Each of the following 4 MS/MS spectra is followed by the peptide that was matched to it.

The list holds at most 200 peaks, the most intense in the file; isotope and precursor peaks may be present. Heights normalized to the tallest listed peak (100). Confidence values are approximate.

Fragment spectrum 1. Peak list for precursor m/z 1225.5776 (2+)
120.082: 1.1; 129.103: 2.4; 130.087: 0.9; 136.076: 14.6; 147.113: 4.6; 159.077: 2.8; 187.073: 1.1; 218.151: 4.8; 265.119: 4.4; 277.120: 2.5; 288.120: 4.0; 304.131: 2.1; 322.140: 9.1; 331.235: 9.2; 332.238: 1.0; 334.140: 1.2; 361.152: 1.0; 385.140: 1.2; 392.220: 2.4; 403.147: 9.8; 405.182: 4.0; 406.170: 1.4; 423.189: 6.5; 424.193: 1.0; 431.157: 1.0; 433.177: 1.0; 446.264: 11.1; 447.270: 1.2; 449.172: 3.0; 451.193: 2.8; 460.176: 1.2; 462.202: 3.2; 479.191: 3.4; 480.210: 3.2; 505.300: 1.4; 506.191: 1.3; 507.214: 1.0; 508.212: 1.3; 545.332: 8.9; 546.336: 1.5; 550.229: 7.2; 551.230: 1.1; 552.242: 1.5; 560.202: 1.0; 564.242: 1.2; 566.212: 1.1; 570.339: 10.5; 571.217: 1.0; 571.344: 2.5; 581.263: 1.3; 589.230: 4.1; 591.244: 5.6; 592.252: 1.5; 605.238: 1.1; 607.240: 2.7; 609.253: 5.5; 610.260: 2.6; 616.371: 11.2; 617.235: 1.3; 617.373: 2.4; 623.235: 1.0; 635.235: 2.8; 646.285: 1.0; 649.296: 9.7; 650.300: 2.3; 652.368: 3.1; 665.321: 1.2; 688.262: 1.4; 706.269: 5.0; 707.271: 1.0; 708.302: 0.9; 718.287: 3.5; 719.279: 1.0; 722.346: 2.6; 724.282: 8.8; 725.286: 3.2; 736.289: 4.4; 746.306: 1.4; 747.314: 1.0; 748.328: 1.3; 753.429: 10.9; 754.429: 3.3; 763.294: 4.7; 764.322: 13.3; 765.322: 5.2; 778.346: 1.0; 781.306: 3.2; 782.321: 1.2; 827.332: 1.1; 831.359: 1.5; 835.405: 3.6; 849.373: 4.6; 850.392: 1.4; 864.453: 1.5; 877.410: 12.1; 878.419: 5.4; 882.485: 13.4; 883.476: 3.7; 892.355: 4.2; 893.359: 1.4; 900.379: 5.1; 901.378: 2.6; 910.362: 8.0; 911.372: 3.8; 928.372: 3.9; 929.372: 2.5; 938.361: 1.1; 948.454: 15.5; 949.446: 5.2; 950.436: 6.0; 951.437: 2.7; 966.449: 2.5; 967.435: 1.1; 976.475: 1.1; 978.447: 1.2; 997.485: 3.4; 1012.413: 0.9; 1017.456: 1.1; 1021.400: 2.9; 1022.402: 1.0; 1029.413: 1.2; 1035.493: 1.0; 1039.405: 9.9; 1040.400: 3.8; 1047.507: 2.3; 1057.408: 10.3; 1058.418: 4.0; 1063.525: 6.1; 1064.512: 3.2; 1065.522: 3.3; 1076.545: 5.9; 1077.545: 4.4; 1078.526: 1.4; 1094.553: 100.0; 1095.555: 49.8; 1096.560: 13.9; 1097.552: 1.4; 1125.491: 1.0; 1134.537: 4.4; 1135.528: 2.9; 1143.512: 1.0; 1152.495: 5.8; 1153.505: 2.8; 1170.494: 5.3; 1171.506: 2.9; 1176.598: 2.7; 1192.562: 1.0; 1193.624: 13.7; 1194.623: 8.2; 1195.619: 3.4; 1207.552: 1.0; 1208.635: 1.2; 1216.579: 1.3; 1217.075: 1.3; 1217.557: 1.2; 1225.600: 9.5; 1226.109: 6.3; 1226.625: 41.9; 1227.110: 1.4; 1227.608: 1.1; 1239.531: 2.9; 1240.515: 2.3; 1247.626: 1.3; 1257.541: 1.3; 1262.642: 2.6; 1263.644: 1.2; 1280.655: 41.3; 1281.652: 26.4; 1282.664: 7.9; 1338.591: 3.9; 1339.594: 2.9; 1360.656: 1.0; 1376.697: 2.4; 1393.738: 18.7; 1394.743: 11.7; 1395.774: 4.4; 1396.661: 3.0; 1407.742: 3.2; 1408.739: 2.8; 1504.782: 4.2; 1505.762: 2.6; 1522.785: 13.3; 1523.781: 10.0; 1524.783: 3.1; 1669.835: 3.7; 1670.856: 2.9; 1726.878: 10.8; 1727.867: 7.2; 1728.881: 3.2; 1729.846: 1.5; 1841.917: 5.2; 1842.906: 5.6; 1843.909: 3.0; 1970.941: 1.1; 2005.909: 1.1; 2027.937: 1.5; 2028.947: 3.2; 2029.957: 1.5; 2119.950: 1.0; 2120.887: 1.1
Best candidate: TGYTGEDGFEISVPDEHAVDLAK
Match probability: 99%
Other candidates: none
Mass error: +4.9 ppm
Explained peaks: Imm-F 120.082 | y1-H2O 129.103 | y1-NH3 130.087 | Imm-Y 136.076 | y1 147.113 | b2 159.077 | int(GE) 187.073 | y2 218.151 | int(YT) 265.119 | int(FE) 277.120 | int(TGE) 288.120 | b3-H2O 304.131 | b3 322.140 | y3 331.235 | y3 iso1 332.238 | int(GFE) 334.140 | int(TGED) 403.147 | b4-H2O 405.182 | b4 423.189 | b4 iso1 424.193 | y4 446.264 | y4 iso1 447.270 | int(EDGF) 449.172 | b5-H2O 462.202 | int(PDEH) 479.191 | b5 480.210 | y5 545.332 | y5 iso1 546.336 | int(PDEHA) 550.229 | int(PDEHA) iso1 551.230 | a6 581.263 | b6-H2O 591.244 | b6-H2O iso1 592.252 | b6 609.253 | b6 iso1 610.260 | y6 616.371 | y6 iso1 617.373 | int(PDEHAV) 649.296 | int(PDEHAV) iso1 650.300 | b7-H2O 706.269 | b7-H2O iso1 707.271 | b7 724.282 | b7 iso1 725.286 | y7 753.429 | y7 iso1 754.429 | b8-H2O 763.294 | b8 781.306 | y8-H2O 864.453 | y8 882.485 | a9 900.379 | a9 iso1 901.378 | b9-H2O 910.362 | b9-H2O iso1 911.372 | b9 928.372 | b9 iso1 929.372 | y9 997.485 | b10-H2O 1039.405 | b10-H2O iso1 1040.400 | b10 1057.408 | b10 iso1 1058.418 | y10-H2O 1076.545 | y10-H2O iso1 1077.545 | y10 1094.553 | y10 iso1 1095.555 | y10 iso2 1096.560 | b22-H2O²⁺ 1143.512 | b11-H2O 1152.495 | b11-H2O iso1 1153.505 | b11 1170.494 | b11 iso1 1171.506 | y11-NH3 1176.598 | y11 1193.624 | y11 iso1 1194.623 | y11 iso2 1195.619 | parent-H2O²⁺ 1216.579 | parent-H2O²⁺ iso1 1217.075 | b12-H2O 1239.531 | b12 1257.541 | y12-H2O 1262.642 | y12-H2O iso1 1263.644 | y12 1280.655 | y12 iso1 1281.652 | y12 iso2 1282.664 | b13-H2O 1338.591 | b13-H2O iso1 1339.594 | y13-NH3 1376.697 | y13 1393.738 | y13 iso1 1394.743 | y14-H2O 1504.782 | y14-NH3 1505.762 | y14 1522.785 | y14 iso1 1523.781 | y14 iso2 1524.783 | y15 1669.835 | y16 1726.878 | y16 iso1 1727.867 | y16 iso2 1728.881 | y17 1841.917 | y17 iso1 1842.906 | y17 iso2 1843.909 | y18 1970.941 | y19 2027.937 | y19 iso1 2028.947 | y19 iso2 2029.957 | b20 2119.950

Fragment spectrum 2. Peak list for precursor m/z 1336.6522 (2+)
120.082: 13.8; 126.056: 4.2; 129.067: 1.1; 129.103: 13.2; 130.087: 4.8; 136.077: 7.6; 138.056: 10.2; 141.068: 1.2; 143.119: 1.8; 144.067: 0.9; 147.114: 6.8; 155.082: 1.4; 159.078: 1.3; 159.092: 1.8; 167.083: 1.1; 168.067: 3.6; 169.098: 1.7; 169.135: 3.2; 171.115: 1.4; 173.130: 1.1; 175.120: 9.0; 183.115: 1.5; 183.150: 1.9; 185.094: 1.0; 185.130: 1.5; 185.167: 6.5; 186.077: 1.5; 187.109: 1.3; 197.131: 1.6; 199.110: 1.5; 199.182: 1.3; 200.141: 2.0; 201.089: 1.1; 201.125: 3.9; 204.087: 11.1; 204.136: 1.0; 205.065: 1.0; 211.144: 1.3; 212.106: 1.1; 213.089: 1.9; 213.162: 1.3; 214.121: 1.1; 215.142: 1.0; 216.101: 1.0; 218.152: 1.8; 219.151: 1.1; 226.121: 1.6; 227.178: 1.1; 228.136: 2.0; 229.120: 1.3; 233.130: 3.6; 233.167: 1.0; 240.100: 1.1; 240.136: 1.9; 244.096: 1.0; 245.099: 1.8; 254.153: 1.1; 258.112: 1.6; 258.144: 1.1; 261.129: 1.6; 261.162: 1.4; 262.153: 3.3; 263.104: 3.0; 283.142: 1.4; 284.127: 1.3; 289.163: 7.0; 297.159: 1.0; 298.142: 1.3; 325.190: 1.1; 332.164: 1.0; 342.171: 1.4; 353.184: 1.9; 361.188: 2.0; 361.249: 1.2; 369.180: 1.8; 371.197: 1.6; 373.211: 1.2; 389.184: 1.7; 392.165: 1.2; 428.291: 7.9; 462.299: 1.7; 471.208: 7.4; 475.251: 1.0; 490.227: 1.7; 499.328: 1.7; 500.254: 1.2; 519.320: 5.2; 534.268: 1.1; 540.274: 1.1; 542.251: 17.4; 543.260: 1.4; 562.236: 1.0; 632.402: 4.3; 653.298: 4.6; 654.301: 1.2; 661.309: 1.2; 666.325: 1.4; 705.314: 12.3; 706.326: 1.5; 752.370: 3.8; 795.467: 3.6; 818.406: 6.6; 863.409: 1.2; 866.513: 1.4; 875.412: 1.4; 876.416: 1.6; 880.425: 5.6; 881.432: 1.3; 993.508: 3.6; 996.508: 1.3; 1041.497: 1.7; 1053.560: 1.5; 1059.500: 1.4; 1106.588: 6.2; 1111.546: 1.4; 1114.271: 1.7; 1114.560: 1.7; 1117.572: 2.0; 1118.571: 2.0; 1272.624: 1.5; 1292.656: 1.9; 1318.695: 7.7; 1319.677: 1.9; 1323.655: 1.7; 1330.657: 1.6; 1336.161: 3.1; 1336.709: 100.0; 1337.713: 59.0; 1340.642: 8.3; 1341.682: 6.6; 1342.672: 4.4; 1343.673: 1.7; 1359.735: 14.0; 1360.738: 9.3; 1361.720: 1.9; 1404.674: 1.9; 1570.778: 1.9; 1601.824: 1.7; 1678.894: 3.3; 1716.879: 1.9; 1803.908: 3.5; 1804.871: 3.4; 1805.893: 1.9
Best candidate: EQIFSTYSDNQPGVLIQVYEGER
Match probability: 99%
Other candidates: none
Mass error: +5.0 ppm
Explained peaks: Imm-F 120.082 | Imm-Y 136.077 | y1 175.120 | b2-H2O 240.100 | int(PGV) 254.153 | b2 258.112 | int(QPG) 283.142 | b3-H2O 353.184 | y3 361.188 | b3 371.197 | y4 490.227 | b4-H2O 500.254 | y5 653.298 | y5 iso1 654.301 | y6 752.370 | y7-NH3 863.409 | y7 880.425 | y7 iso1 881.432 | y8 993.508 | y9 1106.588 | y12 1359.735 | y12 iso1 1360.738 | y14 1601.824 | y15 1716.879 | y16 1803.908

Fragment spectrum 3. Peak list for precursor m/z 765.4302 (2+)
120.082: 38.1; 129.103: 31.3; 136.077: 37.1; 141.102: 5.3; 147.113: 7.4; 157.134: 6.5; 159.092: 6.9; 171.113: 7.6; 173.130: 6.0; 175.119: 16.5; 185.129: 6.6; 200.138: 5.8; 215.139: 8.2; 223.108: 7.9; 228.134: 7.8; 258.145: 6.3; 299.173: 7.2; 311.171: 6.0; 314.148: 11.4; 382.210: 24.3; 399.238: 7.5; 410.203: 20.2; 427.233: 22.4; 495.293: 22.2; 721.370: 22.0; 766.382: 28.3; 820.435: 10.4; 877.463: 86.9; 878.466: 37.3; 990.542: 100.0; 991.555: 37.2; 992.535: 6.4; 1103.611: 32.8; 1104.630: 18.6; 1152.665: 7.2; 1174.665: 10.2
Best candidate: LGANAILGVSLSVC(+57.02)R
Match probability: 99%
Other candidates: none
Mass error: +4.1 ppm
Explained peaks: int(AI-CO) 157.134 | b2 171.113 | y1 175.119 | int(AI) 185.129 | int(NAI) 299.173 | int(GANA) 314.148 | a5 399.238 | b5-NH3 410.203 | b5 427.233 | y6 721.370 | y7 820.435 | y8 877.463 | y8 iso1 878.466 | y9 990.542 | y11 1174.665

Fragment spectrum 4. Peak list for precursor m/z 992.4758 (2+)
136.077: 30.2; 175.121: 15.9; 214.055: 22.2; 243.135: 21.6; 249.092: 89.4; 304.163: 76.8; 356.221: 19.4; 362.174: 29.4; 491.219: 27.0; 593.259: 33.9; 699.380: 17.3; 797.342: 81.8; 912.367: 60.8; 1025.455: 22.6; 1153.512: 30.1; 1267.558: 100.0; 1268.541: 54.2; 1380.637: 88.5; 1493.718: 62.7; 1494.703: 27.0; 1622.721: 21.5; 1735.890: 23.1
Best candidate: TM(+15.99)LELLNQLDGFSSDER
Match probability: 99%
Other candidates: none
Mass error: +5.8 ppm
Explained peaks: y1 175.121 | int(LE) 243.135 | b2 249.092 | y2 304.163 | int(LEL) 356.221 | b3 362.174 | b4 491.219 | y5 593.259 | b6-H2O 699.380 | y7 797.342 | y8 912.367 | y9 1025.455 | y10 1153.512 | y11 1267.558 | y12 1380.637 | y13 1493.718

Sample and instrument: Taxon: Arabidopsis thaliana. Soluble protein extracts from 6-day-old seedlings grown on plates with or without the plastid translation inhibitor lincomycin were analysed by DDA proteomics to find chloroplast transit peptide fragments. Wild type and gun1 mutants were compared; the runs here are wild type (Col-0) only. The digestion used trypsin. The instrument in this experiment was Q Exactive.